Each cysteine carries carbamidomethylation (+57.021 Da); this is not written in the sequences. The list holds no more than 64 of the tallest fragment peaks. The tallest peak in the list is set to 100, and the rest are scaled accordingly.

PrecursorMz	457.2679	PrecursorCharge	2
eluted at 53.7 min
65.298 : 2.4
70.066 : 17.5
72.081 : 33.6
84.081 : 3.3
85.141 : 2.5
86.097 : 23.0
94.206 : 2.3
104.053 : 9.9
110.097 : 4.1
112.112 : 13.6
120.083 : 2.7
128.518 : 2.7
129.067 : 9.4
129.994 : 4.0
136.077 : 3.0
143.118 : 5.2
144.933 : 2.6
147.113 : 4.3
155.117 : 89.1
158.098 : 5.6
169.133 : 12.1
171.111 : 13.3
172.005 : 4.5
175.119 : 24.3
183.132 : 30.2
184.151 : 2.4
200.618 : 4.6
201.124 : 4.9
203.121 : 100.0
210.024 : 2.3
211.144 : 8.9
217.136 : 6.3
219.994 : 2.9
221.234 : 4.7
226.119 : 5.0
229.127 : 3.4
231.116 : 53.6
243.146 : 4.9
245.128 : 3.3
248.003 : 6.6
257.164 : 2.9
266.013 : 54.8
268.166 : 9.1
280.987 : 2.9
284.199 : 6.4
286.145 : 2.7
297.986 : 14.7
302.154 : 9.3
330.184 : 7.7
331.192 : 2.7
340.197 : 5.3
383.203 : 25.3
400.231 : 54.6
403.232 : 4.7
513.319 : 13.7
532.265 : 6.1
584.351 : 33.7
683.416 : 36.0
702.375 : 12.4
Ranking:
1. VMVALPGAR | 99%
Elemental formula: C40H72N12O10S | Precursor mass error: -0.3 ppm | Explained intensity: 60% | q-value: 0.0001 | Source protein: Phenylalanine--tRNA ligase beta subunit (pheT, Q97S34) | Position in protein: 89-97 | Organism: Streptococcus pneumoniae | Neutral mass: 912.521 Da
Ion assignments: y1 175.119 | y4 400.231 | y4++ 200.618 | y5 513.319 | y5++ 257.164 | y6 584.351 | y7 683.416 | b2 231.116 | b3 330.184 | y2-NH3 229.127 | y4-NH3 383.203 | a2 203.121 | GA internal 129.067 | VA-CO internal 143.118 | VA internal 171.111 | LP internal 211.144 | PGA internal 226.119 | LPG internal 268.166 | VAL internal 284.199 | MVA internal 302.154 | imm(P) 70.066 | imm(V) 72.081 | imm(L/I) 86.097 | imm(M) 104.053

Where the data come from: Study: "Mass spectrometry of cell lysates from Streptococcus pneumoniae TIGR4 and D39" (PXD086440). The study covers Streptococcus pneumoniae TIGR4 and Streptococcus pneumoniae D39. Sample details: strain: TIGR4; genotype: wild type; material: cell lysate; extract: size-exclusion fractions 4-5, >10 kDa, SDS-PAGE band. Digestion enzyme: trypsin. The data come from Q Exactive HF.